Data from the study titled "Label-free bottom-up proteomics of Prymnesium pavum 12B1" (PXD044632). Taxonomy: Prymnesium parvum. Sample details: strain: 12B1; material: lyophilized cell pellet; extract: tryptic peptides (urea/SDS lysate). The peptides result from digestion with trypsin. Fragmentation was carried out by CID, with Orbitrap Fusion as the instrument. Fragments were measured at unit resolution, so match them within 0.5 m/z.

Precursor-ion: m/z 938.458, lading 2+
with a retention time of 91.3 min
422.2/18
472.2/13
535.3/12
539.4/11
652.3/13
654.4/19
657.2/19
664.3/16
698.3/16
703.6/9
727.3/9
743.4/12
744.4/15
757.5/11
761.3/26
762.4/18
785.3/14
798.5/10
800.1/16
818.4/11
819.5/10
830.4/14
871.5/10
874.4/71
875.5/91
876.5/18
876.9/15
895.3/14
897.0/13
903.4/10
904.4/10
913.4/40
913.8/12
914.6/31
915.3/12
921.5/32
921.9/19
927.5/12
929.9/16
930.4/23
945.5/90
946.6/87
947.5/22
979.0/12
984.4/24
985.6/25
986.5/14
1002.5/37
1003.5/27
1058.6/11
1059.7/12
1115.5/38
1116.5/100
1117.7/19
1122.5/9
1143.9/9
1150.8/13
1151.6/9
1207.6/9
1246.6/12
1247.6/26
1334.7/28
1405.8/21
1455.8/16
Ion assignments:
m/z 422.2: y3
m/z 472.2: b5
m/z 535.3: y4
m/z 664.3: y5
m/z 761.3: b8
m/z 818.4: b9
m/z 874.4: y7
m/z 903.4: a10
m/z 913.4: b10-H2O
m/z 927.5: y8-H2O
m/z 945.5: y8
m/z 984.4: b11-H2O
m/z 1002.5: b11
m/z 1003.5: b11 isotope
m/z 1058.6: y9
m/z 1115.5: y10
m/z 1246.6: y11
Best hit: IADTAASMGIAPIELC[+57.0215]DK (0.99)
Modified residues: carbamidomethylation on C16
Bond coverage: 9 of 17
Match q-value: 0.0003
Protein match: Nucleoside diphosphate kinase, mitochondrial (AB1Y20_022949, A0AB34JCN9)
Taxon: Prymnesium parvum